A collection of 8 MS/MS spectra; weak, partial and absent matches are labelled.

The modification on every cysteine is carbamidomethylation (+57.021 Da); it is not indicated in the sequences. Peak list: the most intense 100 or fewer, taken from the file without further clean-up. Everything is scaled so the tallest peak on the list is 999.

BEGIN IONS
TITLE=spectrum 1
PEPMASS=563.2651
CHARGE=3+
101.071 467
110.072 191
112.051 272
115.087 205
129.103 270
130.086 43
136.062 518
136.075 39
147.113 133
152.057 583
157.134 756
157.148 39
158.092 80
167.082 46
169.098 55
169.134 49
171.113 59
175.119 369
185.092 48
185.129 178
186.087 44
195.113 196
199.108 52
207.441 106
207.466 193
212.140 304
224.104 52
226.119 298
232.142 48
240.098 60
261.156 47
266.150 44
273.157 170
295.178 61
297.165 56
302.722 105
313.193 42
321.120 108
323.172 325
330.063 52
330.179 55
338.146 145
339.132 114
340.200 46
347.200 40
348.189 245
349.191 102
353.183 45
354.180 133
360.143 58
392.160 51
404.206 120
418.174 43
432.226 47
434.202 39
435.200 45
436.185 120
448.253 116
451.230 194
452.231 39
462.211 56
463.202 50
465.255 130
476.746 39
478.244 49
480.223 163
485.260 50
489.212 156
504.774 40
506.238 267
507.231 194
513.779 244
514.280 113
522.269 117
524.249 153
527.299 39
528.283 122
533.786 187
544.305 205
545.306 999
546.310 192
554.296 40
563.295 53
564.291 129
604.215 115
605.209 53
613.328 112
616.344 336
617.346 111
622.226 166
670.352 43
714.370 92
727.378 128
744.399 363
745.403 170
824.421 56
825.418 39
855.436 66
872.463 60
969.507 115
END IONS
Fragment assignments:
- 101.071: a1
- 158.092: a2
- 175.119: y1
- 186.087: b2
- 266.150: PAP internal
- 273.157: y5++
- 323.172: PPQ internal
- 330.179: y3-NH3
- 347.200: y3
- 354.180: PQQ internal
- 448.253: y4
- 451.230: PPQQ internal
- 452.231: PPQQ internal 13C
- 476.746: y9-NH3++
- 485.260: y9++
- 522.269: PPQQA internal
- 524.249: b6-H3PO4
- 527.299: y5-H2O
- 528.283: y5-NH3
- 533.786: y10++
- 545.306: y5
- 546.310: y5 13C
- 604.215: b6-H2O
- 605.209: b6-NH3
- 616.344: y6
- 617.346: y6 13C
- 622.226: b6
- 727.378: y7-NH3
- 744.399: y7
- 745.403: y7 13C
- 855.436: y8-NH3
- 872.463: y8
- 969.507: y9
Best match: QGTS(ph)PAPPQQAPTTAR
Confidence in the match: 0.85
Close rivals: QGT(ph)SPAPPQQAPTTAR, 0.15
Modified residues: phosphorylation on S4; Matched intensity: 39%; Bonds covered: 10 of 15; Residues the ladder does not order: Q1-G2, T3-A6, T14-A15

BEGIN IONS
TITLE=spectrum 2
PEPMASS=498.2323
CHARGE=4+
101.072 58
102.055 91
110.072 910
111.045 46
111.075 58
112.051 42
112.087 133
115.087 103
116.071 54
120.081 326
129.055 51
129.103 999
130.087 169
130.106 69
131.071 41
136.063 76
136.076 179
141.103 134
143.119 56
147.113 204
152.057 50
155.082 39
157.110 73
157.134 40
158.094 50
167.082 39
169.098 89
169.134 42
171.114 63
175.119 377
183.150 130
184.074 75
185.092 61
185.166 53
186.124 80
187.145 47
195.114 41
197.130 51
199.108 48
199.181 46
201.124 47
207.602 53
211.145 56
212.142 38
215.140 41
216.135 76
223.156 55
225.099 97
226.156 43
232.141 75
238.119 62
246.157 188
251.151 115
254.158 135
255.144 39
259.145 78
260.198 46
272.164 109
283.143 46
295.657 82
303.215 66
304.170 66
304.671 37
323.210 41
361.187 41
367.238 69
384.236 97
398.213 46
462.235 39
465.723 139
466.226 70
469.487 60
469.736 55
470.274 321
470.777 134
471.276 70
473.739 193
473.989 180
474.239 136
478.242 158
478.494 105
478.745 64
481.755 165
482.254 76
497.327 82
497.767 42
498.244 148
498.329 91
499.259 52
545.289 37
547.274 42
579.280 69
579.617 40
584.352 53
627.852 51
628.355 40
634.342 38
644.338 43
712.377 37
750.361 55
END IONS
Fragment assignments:
- 102.055: E immonium
- 112.087: R-NH3 immonium
- 157.110: y1-H2O
- 158.094: y1-NH3
- 175.119: y1
- 232.141: y2
- 254.158: b2
- 259.145: y4++
- 361.187: y3
- 398.213: b4
- 465.723: y8++
- 466.226: y8++ 13C
- 473.739: precursor-H3PO4++++
- 473.989: precursor-H3PO4++++ 13C
- 474.239: precursor-H3PO4++++ 13C2
- 478.242: b5-NH3
- 481.755: b9-H3PO4++
- 482.254: b9-H3PO4++ 13C
- 634.342: b6-NH3
Best match: RPSGPRPMT(ph)PSNDREGR
Confidence in the match: 0.99
Modified residues: phosphorylation on T9; Matched intensity: 22%; Bonds covered: 7 of 16; Residues the ladder does not order: R1-P2, S3-G4, P5-T9, P10-D13

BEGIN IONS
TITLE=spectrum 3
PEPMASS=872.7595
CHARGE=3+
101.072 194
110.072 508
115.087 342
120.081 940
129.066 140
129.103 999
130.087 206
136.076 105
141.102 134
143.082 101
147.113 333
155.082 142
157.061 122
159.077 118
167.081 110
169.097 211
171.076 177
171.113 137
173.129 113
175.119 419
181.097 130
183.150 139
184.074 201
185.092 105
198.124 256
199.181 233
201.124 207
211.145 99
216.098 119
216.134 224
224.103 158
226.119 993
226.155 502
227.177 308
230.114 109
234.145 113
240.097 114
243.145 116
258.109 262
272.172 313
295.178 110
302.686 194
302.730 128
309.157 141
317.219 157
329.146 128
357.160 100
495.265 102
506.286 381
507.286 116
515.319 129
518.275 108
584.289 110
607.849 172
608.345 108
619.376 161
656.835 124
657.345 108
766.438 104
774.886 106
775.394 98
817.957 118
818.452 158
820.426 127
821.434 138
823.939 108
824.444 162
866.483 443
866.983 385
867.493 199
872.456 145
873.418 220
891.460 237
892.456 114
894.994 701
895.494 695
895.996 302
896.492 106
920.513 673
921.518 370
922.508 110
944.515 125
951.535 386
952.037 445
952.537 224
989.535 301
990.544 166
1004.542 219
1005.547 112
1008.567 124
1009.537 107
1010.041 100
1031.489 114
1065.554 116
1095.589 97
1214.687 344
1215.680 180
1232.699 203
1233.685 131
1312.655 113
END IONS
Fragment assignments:
- 101.072: Q immonium
- 110.072: H immonium
- 120.081: F immonium
- 157.061: b2-H2O
- 175.119: y1
- 258.109: b3-H2O
- 272.172: y2
- 357.160: PQM internal
- 495.265: y9-H3PO4++
- 506.286: y4
- 507.286: y4 13C
- 584.289: PQMGGI internal
- 607.849: y11-H3PO4++
- 608.345: y11-H3PO4++ 13C
- 619.376: y5
- 656.835: y11++
- 766.438: y6
- 920.513: y8
- 921.518: y8 13C
- 989.535: y9-H3PO4
- 990.544: y9-H3PO4 13C
- 1009.537: y20-H3PO4++
- 1010.041: y20-H3PO4++ 13C
- 1214.687: y11-H3PO4
- 1215.680: y11-H3PO4 13C
- 1312.655: y11
Best match: SSTPQMGGISGTSIPKS(ph)PGFLPHPR
Confidence in the match: 0.90
Modified residues: phosphorylation on S17; Matched intensity: 30%; Bonds covered: 7 of 24; Residues the ladder does not order: S1-I14, P15-S17, P18-G19, P22-H23

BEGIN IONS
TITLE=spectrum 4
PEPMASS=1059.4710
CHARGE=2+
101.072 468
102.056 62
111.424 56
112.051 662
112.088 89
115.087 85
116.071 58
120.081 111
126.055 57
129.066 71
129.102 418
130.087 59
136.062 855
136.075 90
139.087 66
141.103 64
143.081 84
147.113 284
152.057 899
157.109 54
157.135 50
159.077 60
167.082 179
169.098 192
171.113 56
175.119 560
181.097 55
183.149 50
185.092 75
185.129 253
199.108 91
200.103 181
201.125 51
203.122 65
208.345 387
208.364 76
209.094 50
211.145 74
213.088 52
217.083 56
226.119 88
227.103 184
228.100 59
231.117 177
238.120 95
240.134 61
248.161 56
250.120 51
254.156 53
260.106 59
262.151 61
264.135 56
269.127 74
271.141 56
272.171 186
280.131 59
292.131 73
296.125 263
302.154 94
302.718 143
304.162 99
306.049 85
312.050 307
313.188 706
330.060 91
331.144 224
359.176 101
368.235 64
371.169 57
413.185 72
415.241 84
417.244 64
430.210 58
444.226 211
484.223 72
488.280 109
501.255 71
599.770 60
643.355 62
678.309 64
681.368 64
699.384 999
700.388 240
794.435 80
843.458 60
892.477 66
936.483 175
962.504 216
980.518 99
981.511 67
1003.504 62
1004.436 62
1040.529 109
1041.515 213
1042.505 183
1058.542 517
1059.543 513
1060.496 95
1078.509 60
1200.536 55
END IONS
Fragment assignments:
- 101.072: Q immonium
- 102.056: E immonium
- 112.088: R-NH3 immonium
- 157.109: y1-H2O
- 157.135: a2
- 175.119: y1
- 185.129: b2
- 302.154: MVA internal
- 304.162: y2
- 313.188: b3
- 331.144: AQM internal
- 359.176: QMV internal
- 417.244: y3
- 430.210: AQMV internal
- 444.226: b4
- 488.280: y4
- 681.368: y6-H2O
- 699.384: y6
- 700.388: y6 13C
- 980.518: y9-H3PO4
- 1078.509: y9
Best match: IAQMVAASST(ph)PTT(ph)PNALER
Confidence in the match: 0.25
Close rivals: IAQMVAAS(ph)STPTT(ph)PNALER, 0.20; IAQMVAASS(ph)TPTT(ph)PNALER, 0.15; IAQMVAAS(ph)ST(ph)PTTPNALER, 0.10

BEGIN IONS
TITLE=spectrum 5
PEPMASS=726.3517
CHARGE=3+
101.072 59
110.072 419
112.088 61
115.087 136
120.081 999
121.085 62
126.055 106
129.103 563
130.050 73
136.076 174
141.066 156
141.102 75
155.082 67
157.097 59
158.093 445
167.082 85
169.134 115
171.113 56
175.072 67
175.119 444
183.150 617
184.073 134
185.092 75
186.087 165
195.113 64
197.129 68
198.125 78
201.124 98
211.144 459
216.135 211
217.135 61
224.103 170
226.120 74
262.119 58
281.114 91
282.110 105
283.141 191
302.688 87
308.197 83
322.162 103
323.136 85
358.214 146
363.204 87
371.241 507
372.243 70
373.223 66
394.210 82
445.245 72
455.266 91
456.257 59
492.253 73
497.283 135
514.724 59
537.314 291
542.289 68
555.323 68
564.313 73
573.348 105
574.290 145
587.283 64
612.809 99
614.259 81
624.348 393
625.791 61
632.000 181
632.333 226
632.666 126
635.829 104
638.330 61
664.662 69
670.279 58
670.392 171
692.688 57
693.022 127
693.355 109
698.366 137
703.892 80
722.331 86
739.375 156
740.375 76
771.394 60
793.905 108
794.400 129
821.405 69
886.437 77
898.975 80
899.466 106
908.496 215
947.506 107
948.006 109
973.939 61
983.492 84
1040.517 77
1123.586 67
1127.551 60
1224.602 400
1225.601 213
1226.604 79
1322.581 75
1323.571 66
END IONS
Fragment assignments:
- 112.088: R-NH3 immonium
- 120.081: F immonium
- 121.085: F immonium 13C
- 158.093: a2
- 175.119: y1
- 186.087: b2
- 283.141: b3
- 308.197: PPL internal
- 358.214: PLF internal
- 363.204: FSK internal
- 371.241: y3
- 372.243: y3 13C
- 445.245: PLFS internal
- 455.266: PPLF internal
- 492.253: y9-H3PO4++
- 537.314: y5-H3PO4
- 612.809: y12-H3PO4++
- 624.348: y6-H3PO4
- 664.662: y18+++
- 670.392: PPLFSK internal
- 722.331: y6
- 739.375: y7-H3PO4
- 740.375: y7-H3PO4 13C
- 793.905: y15-H3PO4++
- 794.400: y15-H3PO4++ 13C
- 886.437: y8-H3PO4
- 898.975: y17-H3PO4++
- 947.506: y18-H3PO4++
- 948.006: y18-H3PO4++ 13C
- 983.492: y9-H3PO4
- 1040.517: y10-H3PO4
- 1127.551: y11-H3PO4
- 1224.602: y12-H3PO4
- 1225.601: y12-H3PO4 13C
- 1226.604: y12-H3PO4 13C2
- 1322.581: y12
Best match: NAPPLFSKPSGPFDSPS(ph)PVR
Confidence in the match: 0.65
Close rivals: NAPPLFSKPSGPFDS(ph)PSPVR, 0.30

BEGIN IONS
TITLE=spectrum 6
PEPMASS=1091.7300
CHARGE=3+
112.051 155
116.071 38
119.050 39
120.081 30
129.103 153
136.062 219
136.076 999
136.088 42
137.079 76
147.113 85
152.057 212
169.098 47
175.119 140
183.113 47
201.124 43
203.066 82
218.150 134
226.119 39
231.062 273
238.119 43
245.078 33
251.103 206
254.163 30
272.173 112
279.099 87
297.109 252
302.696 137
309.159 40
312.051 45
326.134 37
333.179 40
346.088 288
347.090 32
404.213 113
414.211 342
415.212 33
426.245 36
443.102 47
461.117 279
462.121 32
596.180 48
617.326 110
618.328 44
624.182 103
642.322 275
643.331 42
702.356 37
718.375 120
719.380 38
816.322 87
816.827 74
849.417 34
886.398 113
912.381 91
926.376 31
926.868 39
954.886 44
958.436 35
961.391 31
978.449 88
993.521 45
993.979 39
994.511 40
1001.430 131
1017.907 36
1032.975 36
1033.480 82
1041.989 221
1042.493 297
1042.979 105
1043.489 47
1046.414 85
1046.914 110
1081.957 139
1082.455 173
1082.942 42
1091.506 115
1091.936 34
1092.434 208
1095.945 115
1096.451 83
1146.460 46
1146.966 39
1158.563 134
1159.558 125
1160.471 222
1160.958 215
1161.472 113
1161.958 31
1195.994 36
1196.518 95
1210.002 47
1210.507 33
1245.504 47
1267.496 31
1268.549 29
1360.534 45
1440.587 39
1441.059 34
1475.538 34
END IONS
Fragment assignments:
- 136.076: Y immonium
- 137.079: Y immonium 13C
- 279.099: y2-H2O
- 297.109: y2
- 346.088: DDD internal
- 347.090: DDD internal 13C
- 414.211: b4
- 415.212: b4 13C
- 461.117: DDDD internal
- 462.121: DDDD internal 13C
- 624.182: y5-H2O
- 642.322: b6
- 643.331: b6 13C
- 816.322: b14++
- 816.827: b14++ 13C
- 886.398: b8
- 926.376: b16++
- 954.886: b17++
- 1001.430: b9
- 1017.907: b19-H3PO4++
- 1046.414: b20-H3PO4++
- 1046.914: b20-H3PO4++ 13C
- 1095.945: b21-H3PO4++
- 1096.451: b21-H3PO4++ 13C
- 1160.471: b22-H3PO4++
- 1210.002: b23-H3PO4++
- 1210.507: b23-H3PO4++ 13C
- 1245.504: b11
- 1267.496: b24-H3PO4++
- 1360.534: b12
- 1475.538: b13
Best match: RAADIDEDDEDDDRGYGGS(ph)GVEVDDDDYD
Confidence in the match: 0.99
Modified residues: phosphorylation on S19; Matched intensity: 41%; Bonds covered: 11 of 28; Residues the ladder does not order: R1-D4, I5-D6, E7-D8, E10-D11, G15-Y16, G18-D27, Y28-D29

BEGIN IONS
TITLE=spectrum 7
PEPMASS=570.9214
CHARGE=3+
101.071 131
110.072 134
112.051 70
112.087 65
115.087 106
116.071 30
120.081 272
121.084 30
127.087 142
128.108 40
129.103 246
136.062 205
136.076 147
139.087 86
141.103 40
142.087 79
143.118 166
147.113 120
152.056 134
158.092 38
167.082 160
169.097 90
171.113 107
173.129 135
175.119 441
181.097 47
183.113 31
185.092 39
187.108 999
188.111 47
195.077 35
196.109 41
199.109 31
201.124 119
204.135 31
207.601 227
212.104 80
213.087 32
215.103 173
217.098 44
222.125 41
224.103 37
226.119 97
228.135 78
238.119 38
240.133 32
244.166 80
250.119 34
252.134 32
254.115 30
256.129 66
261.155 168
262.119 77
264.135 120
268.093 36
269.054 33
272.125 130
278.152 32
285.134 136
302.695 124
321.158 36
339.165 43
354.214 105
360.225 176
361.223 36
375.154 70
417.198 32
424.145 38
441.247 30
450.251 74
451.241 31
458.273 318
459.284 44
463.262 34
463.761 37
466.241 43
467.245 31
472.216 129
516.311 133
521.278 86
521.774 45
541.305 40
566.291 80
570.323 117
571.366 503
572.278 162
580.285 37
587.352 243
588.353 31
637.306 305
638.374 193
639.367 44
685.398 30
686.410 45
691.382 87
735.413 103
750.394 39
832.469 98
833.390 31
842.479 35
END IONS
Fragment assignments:
- 101.071: Q immonium
- 112.087: R-NH3 immonium
- 158.092: y1-NH3
- 175.119: y1
- 187.108: a2
- 188.111: a2 13C
- 215.103: b2
- 254.115: b3-H2O
- 272.125: b3
- 361.223: y3
- 417.198: y7++
- 441.247: y4-NH3
- 458.273: y4
- 541.305: y5-H3PO4
- 735.413: y7-H3PO4
- 832.469: y8-H3PO4
- 833.390: y7
Best match: DVGIQTS(ph)PPPT(ph)PSVR
Confidence in the match: 0.75
Close rivals: DVGIQT(ph)SPPPT(ph)PSVR, 0.25

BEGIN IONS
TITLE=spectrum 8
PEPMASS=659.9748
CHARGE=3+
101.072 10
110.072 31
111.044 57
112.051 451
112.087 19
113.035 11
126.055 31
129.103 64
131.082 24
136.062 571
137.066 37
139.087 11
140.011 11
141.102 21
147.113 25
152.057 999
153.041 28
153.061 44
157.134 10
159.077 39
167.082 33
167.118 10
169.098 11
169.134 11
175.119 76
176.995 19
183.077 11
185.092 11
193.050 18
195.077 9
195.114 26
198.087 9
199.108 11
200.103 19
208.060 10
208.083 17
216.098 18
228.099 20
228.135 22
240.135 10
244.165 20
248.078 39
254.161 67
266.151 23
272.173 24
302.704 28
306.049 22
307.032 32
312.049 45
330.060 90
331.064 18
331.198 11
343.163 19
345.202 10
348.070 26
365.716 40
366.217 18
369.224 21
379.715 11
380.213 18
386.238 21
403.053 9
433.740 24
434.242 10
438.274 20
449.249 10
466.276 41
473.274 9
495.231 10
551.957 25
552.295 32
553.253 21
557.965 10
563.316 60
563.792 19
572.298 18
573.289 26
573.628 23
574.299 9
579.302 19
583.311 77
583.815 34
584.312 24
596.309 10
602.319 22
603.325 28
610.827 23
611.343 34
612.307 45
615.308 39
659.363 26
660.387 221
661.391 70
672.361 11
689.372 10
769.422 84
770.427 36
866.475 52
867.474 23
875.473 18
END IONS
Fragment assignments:
- 101.072: Q immonium
- 129.103: y1-H2O
- 131.082: a2
- 147.113: y1
- 159.077: b2
- 228.099: b3-H2O
- 228.135: y5-H2O++
- 343.163: b4
- 386.238: y4
- 433.740: y9++
- 434.242: y9++ 13C
- 473.274: y5
- 672.361: y7
- 769.422: y8
- 770.427: y8 13C
- 866.475: y9
- 867.474: y9 13C
Best match: SASPVKT(ph)PS(ph)PPPAQSPAAK
Confidence in the match: 0.40
Close rivals: SAS(ph)PVKTPS(ph)PPPAQSPAAK, 0.40; SAS(ph)PVKT(ph)PSPPPAQSPAAK, 0.05

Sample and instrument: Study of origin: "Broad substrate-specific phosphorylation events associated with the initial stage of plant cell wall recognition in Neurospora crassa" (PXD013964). organism=Neurospora crassa. The protease here was trypsin. Spectra from Q Exactive.